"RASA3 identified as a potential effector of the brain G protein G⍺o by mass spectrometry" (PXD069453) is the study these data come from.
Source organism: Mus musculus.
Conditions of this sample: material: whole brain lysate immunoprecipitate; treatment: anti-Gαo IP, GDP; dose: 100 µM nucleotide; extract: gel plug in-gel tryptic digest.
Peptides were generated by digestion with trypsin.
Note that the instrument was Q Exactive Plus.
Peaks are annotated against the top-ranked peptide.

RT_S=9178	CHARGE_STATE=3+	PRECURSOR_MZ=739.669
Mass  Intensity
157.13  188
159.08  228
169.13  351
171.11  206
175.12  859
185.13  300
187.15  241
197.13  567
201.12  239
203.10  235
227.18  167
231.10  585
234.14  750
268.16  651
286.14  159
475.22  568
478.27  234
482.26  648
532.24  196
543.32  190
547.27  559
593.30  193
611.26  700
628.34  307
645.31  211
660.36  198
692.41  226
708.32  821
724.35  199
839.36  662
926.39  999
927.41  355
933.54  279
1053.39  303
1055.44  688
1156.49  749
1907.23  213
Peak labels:
ion	m/z
y2	234.14
y4	478.27
y5	593.30
y6	708.32
y7	839.36
y8	926.39
y9	1055.44
y10	1156.49
b2	171.11
b3	286.14
b5	482.26
PV-CO internal	169.13
PV internal	197.13
LS internal	201.12
TE-CO internal	203.10
TE internal	231.10
DPVY internal	475.22
Peptide call: LGDPVYDSTITESMDDMLSK - very strong
Modifications: none
Calculated mass: 2215.9865 Da
Matched intensity: 57%
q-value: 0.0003